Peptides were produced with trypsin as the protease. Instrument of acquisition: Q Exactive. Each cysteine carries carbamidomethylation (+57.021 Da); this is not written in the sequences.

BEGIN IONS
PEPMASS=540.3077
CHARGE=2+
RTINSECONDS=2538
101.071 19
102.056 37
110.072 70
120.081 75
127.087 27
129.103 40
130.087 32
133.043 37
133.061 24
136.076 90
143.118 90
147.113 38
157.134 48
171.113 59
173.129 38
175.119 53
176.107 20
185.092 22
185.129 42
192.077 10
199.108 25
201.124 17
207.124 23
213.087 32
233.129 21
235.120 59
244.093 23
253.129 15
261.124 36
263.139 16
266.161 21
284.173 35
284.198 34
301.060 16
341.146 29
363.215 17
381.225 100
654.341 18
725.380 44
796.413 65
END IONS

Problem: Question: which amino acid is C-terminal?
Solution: That is lysine (K).

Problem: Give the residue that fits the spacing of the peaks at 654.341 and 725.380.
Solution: The interval measures 71.039 and matches alanine (A), residue mass 71.037.

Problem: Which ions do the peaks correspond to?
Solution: 147.113 y1 +K, 284.173 y2 +H, 381.225 y3 +P, 654.341 y5 +LC, 725.380 y6 +A, 796.413 y7 +A, 171.113 b2 +GL, 284.198 b3 +I, 129.103 y1-H2O, 130.087 y1-NH3, 266.161 y2-H2O, 363.215 y3-H2O, 143.118 a2, 110.072 immonium H, 133.043 immonium C(cam)

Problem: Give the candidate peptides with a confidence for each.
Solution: GLIAALCPHK [0.99]

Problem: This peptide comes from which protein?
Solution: Monocyte differentiation antigen CD14 (CD14, Q9TTT3), residues 208 to 217.